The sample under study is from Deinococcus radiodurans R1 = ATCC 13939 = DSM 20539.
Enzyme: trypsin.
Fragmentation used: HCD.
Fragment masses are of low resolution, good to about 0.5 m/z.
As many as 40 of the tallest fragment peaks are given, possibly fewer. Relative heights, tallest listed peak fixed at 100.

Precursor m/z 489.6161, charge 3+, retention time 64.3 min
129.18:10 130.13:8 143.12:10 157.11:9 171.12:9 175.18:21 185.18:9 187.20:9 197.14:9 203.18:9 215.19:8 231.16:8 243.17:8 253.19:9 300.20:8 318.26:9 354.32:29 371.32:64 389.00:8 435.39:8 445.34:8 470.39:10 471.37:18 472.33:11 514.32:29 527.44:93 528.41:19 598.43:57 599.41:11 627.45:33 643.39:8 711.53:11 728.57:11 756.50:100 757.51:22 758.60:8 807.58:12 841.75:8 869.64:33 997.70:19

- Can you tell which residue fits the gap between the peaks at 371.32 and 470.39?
  They sit 99.07 apart, and that matches valine (V) (residue mass 99.07).

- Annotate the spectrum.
  * 175.18 = y1
* 371.32 = y3
* 470.39 = y4
* 527.44 = y5
* 598.43 = y6
* 711.53 = y7
* 514.32 = b4
* 627.45 = b5
* 756.50 = b6
* 869.64 = b7
* 435.39 = b7(2+)
* 997.70 = b9
* 157.11 = y1-H2O
* 354.32 = y3-NH3
* 528.41 = y5 isotope
* 757.51 = b6 isotope

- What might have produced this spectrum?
  IREDLELAGVPVR (confidence 99%)